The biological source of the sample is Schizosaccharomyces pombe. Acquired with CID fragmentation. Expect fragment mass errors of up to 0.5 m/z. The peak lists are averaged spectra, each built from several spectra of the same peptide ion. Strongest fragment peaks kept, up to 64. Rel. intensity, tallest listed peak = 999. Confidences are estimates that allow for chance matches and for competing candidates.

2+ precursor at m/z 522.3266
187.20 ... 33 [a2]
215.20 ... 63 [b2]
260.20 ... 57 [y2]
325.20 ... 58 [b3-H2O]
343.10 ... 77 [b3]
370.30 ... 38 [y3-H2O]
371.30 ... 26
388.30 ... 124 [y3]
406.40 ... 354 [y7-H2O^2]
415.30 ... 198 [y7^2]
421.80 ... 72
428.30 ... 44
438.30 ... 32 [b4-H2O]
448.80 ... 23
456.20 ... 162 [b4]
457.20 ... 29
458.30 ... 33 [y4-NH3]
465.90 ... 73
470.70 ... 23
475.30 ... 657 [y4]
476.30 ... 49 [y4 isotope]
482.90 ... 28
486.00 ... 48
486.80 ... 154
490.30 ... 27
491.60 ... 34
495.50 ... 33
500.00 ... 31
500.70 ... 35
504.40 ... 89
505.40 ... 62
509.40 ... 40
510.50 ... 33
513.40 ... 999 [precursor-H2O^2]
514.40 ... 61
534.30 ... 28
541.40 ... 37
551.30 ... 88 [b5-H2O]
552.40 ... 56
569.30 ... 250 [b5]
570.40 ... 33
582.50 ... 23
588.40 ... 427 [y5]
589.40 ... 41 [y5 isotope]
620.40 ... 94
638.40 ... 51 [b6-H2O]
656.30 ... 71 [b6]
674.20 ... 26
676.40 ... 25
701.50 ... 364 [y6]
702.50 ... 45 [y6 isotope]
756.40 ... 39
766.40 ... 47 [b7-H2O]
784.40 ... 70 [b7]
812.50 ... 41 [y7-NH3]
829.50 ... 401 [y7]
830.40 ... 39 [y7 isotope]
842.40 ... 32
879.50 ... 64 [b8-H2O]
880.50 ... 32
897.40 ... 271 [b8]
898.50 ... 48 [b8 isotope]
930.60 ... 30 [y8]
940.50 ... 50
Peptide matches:
#1 LTQLLSQIK: near certain, 99%
Modified residues: none
Monoisotopic mass: 1042.6386 Da
Explained intensity: 79%
Cleavages seen: 8 of 8